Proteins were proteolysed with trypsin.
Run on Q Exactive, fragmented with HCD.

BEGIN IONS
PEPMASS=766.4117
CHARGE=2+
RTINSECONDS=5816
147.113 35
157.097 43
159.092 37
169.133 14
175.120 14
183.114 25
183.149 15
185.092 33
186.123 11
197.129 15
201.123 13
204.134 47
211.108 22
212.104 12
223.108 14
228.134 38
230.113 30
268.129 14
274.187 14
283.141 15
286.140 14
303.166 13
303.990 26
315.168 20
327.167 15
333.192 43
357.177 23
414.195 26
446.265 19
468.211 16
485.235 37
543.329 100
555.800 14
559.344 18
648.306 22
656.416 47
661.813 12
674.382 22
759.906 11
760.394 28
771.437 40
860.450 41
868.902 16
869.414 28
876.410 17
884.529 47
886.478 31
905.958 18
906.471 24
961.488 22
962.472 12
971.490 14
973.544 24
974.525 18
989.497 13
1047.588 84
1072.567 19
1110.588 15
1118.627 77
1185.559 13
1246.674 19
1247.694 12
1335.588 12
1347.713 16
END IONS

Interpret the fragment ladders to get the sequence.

Charge 2+ and m/z 766.4117 put the neutral mass of the precursor at 1530.809 Da.

y ions read from the C-terminal end; the starting point is water plus a proton (19.018):
y1 147.113: +128.095 = K
y2 333.192: +186.079 = W
y4 543.329: +210.137 = possibly L/I + P (order not shown)
y5 656.416: +113.087 = L/I
y6 771.437: +115.021 = D
y7 884.529: +113.092 = L/I
y8 1047.588: +163.059 = Y
y9 1118.627: +71.039 = A
y10 1246.674: +128.047 = Q
y11 1347.713: +101.039 = T
From the final y ion to the whole peptide (MH+): 184.10 = possibly A + L/I, or P + S (order not shown)

With a proton (1.007) as the starting point, the b ladder from the N-terminus reads:
b2 185.092: +184.085 = possibly P + S (order not shown)
b3 286.140: +101.048 = T
b4 414.195: +128.055 = Q
b5 485.235: +71.040 = A
b6 648.306: +163.071 = Y
b8 876.410: +228.104 = possibly D + L/I, or E + V, or M + P, or N + N (order not shown)
b9 989.497: +113.087 = L/I

From these steps alone: [gap 184.085]TQAYLDL[gap 210.137]WK. Read L as L or I.

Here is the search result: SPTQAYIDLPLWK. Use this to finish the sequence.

SP weighs 184.085, for the gap of 184.085.
PL weighs 210.137, for the gap of 210.137.
Whole peptide: calculated 1530.808 Da, measured 1530.809.

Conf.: very high
Peak annotations:
543.329 y4
1047.588 y8
1118.627 y9
884.529 y7
656.416 y5
157.097 a2
333.192 y2
771.437 y6
159.092 Imm-W
485.235 b5
147.113 y1
185.092 b2
230.113 internal TQ
414.195 b4
648.306 b6
1246.674 y10
876.410 b8
1347.713 y11
468.211 b5-NH3
327.167 internal PTQ
268.129 b3-H2O
971.490 b9-H2O
286.140 b3
989.497 b9
212.104 internal TQ-H2O